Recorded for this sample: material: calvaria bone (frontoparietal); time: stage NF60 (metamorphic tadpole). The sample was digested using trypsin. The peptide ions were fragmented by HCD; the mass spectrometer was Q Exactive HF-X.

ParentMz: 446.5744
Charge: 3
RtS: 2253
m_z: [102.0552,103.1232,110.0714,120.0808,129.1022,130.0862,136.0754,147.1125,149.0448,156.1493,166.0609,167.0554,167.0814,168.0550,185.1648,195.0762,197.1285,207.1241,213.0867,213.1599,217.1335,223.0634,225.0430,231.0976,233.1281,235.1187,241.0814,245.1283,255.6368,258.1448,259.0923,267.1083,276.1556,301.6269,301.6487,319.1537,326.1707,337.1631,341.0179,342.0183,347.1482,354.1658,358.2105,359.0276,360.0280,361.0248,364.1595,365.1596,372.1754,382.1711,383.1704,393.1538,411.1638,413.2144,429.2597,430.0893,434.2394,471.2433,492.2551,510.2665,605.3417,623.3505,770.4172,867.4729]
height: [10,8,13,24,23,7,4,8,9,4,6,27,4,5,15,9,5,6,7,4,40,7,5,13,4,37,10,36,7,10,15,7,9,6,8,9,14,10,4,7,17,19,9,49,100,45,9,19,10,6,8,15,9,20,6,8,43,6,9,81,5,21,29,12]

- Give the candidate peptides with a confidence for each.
  1. EEIVPFLPHEK - almost certain, 99%

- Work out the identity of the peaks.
  - 147.11: y1
- 276.16: y2
- 413.21: y3
- 510.27: y4
- 255.64: y4++
- 623.35: y5
- 770.42: y6
- 867.47: y7
- 434.24: y7++
- 259.09: b2
- 372.18: b3
- 471.24: b4
- 129.10: y1-H2O
- 130.09: y1-NH3
- 258.14: y2-H2O
- 492.26: y4-H2O
- 605.34: y5-H2O
- 241.08: b2-H2O
- 354.17: b3-H2O
- 102.06: a1
- 231.10: a2
- 358.21: int. PFL
- 364.16: int. PHE
- 110.07: imm(H)
- 120.08: imm(F)

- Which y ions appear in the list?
  y1, y2, y3, y4, y5, y6 and y7.

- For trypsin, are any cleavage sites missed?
  None were missed.